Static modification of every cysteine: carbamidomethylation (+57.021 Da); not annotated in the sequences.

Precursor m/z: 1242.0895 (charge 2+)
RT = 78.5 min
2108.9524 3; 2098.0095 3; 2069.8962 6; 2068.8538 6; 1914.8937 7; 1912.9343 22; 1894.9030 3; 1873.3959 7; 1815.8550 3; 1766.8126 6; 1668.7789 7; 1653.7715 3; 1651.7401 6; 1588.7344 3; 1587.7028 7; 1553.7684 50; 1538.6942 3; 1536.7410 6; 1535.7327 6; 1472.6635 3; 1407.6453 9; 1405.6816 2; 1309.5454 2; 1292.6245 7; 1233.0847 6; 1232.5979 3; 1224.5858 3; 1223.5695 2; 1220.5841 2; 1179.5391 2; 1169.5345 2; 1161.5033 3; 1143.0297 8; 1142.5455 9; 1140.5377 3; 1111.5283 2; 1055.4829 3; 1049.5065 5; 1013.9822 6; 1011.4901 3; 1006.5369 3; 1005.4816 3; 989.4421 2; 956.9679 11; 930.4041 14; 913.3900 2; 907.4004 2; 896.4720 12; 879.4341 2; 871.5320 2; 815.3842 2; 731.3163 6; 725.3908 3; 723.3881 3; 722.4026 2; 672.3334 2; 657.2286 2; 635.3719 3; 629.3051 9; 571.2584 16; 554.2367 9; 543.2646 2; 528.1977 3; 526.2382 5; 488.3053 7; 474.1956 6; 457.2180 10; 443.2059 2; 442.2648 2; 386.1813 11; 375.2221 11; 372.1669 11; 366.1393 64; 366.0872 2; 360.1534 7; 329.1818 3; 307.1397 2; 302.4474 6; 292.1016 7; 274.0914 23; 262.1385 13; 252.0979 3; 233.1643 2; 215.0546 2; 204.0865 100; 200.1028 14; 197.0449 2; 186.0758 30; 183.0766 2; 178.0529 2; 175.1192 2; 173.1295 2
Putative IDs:
  AQWANPFDPSKTEDSSSFLIDK (99%)
Mods: none
Elemental formula: C111H163N27O38
Error: -0.3 ppm
Cleavages seen: 15 of 21
From protein: Thyroxine-binding globulin (SERPINA7, P05543)
Neutral mass: 2482.164 Da
Assignments: 1553.7684 (y14); 1912.9343 (y17); 571.2584 (b5); 930.4041 (b8); 200.1028 (b2); 262.1385 (y2); 896.4720 (y8); 386.1813 (b3); 375.2221 (y3); 956.9679 (y17^2); 372.1669 (internal-WAN); 457.2180 (b4); 1142.5455 (y20^2); 554.2367 (b5-NH3); 488.3053 (y4); 1668.7789 (y15); 1587.7028 (b14); 360.1534 (internal-PFD); 1233.0847 (prec-H2O^2); 1536.7410 (y14-NH3); 474.1956 (internal-NPFD); 1651.7401 (y15-NH3); 1013.9822 (y18^2); 1535.7327 (y14-H2O); 1049.5065 (y19^2); 635.3719 (y5); 1224.5858 (b11-H2O); 1011.4901 (y9); 1894.9030 (y17-H2O); 2098.0095 (y19); 1005.4816 (y18-NH3^2); 2108.9524 (b19); 1472.6635 (b13); 1815.8550 (y16); 1140.5377 (y10); 722.4026 (y6); 1223.5695 (y11-H2O); 989.4421 (b18-H2O^2); 913.3900 (b8-NH3); 1111.5283 (b20^2); 815.3842 (b7); 879.4341 (y8-NH3); 543.2646 (a5); 672.3334 (b12^2); 183.0766 (b2-NH3)

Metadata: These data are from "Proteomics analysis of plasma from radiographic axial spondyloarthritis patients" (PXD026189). Sample from Homo sapiens. The sample: material: depleted plasma; treatment: adalimumab; clinical group: axial spondyloarthritis, responder. The peptides result from digestion with trypsin. For these measurements the instrument was Q Exactive HF.